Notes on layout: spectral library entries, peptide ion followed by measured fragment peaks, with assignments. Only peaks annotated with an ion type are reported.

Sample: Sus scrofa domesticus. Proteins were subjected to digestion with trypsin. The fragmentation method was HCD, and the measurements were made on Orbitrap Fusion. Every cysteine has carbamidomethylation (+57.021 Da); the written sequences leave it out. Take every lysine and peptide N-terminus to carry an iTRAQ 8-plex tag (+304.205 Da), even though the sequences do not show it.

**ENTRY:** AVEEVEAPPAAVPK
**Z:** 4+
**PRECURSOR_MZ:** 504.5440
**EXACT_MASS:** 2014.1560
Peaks
141.103 / 5 (internal-AP-CO)
167.119 / 4 (internal-PP-CO)
169.098 / 14 (internal-AP)
195.113 / 15 (internal-PP)
201.123 / 3 (internal-VE-CO)
211.108 / 3 (internal-VE-H2O)
229.119 / 9 (internal-VE)
240.135 / 18 (internal-PAA)
241.082 / 4 (internal-EE-H2O)
259.093 / 7 (internal-EE)
266.150 / 45 (internal-APP)
274.687 / 68 (y2 2+)
337.188 / 48 (internal-APPA)
339.202 / 5 (internal-PAAV)
348.250 / 5 (a1)
358.159 / 3 (internal-VEE)
376.245 / 61 (b1)
436.256 / 13 (internal-PPAAV)
447.319 / 8 (a2)
451.314 / 69 (y1)
475.314 / 39 (b2)
492.313 / 13 (y7 2+)
530.356 / 3 (y2-H2O)
548.367 / 100 (y2)
576.365 / 4 (a3)
604.357 / 39 (b3)
647.438 / 3 (y3)
705.406 / 8 (a4)
733.399 / 69 (b4)
804.477 / 3 (a5)
814.447 / 3 (b5-H2O)
832.469 / 23 (b5)
886.559 / 3 (y6)
933.510 / 3 (a6)
943.491 / 3 (b6-H2O)
961.511 / 35 (b6)
1004.544 / 3 (a7)
1014.533 / 7 (b7-H2O)
1032.548 / 41 (b7)
ID confidence: 99%

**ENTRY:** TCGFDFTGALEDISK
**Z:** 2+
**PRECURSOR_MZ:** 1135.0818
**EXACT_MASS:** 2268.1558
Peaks
230.114 / 5 (internal-TGA)
298.140 / 4 (internal-DIS-H2O)
316.151 / 6 (internal-DIS)
358.162 / 11 (internal-LED)
378.260 / 5 (a1)
406.255 / 41 (b1)
451.314 / 58 (y1)
480.154 / 7 (internal-CGFD)
538.352 / 54 (y2)
548.271 / 6 (b2-H2O)
566.286 / 23 (b2)
605.300 / 5 (b3-H2O)
623.308 / 28 (b3)
651.431 / 46 (y3)
742.383 / 26 (a4)
766.458 / 20 (y4)
770.378 / 29 (b4)
867.395 / 9 (b5-H2O)
877.494 / 4 (y5-H2O)
885.404 / 100 (b5)
895.503 / 12 (y5)
1004.477 / 10 (a6)
1008.588 / 10 (y6)
1032.472 / 25 (b6)
1079.625 / 4 (y7)
1115.508 / 9 (b7-H2O)
1126.090 / 4 (prec-H2O 2+)
1172.531 / 5 (b8-H2O)
1190.545 / 19 (b8)
1233.586 / 9 (a9)
1237.688 / 7 (y9)
1261.578 / 28 (b9)
1374.670 / 9 (b10)
1384.758 / 7 (y10)
1503.712 / 5 (b11)
1618.727 / 15 (b12)
ID confidence: 99%

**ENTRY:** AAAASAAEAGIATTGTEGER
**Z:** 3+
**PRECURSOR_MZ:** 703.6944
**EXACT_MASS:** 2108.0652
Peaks
175.119 / 73 (y1)
242.150 / 13 (internal-AGI)
272.126 / 12 (internal-AAE)
361.183 / 41 (y3)
376.246 / 40 (b1)
447.281 / 48 (b2)
518.319 / 54 (b3)
589.357 / 47 (b4)
591.276 / 12 (y5)
648.293 / 59 (y6)
658.380 / 49 (b5-H2O)
676.390 / 50 (b5)
719.430 / 13 (a6)
729.421 / 33 (b6-H2O)
747.427 / 77 (b6)
749.333 / 43 (y7)
818.462 / 70 (b7)
850.391 / 84 (y8)
903.420 / 15 (y9-H2O)
921.428 / 100 (y9)
947.503 / 39 (b8)
1018.545 / 17 (b9)
1034.510 / 18 (y10)
1075.561 / 70 (b10)
1091.532 / 44 (y11)
1162.577 / 14 (y12)
ID confidence: 99%